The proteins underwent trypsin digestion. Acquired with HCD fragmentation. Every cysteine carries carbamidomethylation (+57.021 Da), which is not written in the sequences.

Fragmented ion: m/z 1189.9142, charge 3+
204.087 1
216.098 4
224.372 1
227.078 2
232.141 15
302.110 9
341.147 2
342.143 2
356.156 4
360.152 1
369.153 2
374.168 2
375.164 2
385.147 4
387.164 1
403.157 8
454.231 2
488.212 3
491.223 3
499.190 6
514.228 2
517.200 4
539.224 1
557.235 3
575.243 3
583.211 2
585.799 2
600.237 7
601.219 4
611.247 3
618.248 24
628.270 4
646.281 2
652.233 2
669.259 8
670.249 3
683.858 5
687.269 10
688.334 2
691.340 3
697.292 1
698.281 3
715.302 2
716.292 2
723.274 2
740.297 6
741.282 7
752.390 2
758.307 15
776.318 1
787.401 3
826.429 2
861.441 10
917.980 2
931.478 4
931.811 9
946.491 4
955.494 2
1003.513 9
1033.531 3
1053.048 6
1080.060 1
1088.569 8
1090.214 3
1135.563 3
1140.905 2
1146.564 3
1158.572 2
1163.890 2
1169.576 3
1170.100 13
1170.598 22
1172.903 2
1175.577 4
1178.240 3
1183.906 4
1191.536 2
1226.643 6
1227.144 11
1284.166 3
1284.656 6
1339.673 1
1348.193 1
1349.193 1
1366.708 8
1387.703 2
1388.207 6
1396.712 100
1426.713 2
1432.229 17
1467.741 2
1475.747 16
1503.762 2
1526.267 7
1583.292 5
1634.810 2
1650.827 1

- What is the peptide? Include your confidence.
  - [+43.0058]-SNGTNTSAPQDIYAVNGIAFHPVHGTLATVGSDGR [99%]

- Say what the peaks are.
  232.141: y2
491.223: y5
691.340: y7
1033.531: y11
1170.598: y12
585.799: y12(2+)
1366.708: y14
683.858: y14(2+)
1503.762: y15
752.390: y15(2+)
1650.827: y16
861.441: y17(2+)
917.980: y18(2+)
946.491: y19(2+)
1003.513: y20(2+)
1053.048: y21(2+)
1088.569: y22(2+)
1170.100: y23(2+)
1226.643: y24(2+)
1284.166: y25(2+)
1348.193: y26(2+)
1396.712: y27(2+)
1432.229: y28(2+)
1475.747: y29(2+)
1526.267: y30(2+)
1583.292: y31(2+)
1146.564: y34(3+)
302.110: b3
403.157: b4
517.200: b5
618.248: b6
776.318: b8
1080.060: y22-NH3(2+)
1339.673: y26-NH3(2+)
1387.703: y27-H2O(2+)
1388.207: y27-NH3(2+)
227.078: b2-H2O
385.147: b4-H2O
499.190: b5-H2O
600.237: b6-H2O
601.219: b6-NH3
687.269: b7-H2O
758.307: b8-H2O
375.164: a4
1183.906: precursor-H2O(3+)
216.098: internal TN
341.147: internal PQD
374.168: internal GTNT
387.164: internal NGTN
454.231: internal PQDI
688.334: internal PQDIYA
1227.144: y24(2+) isotope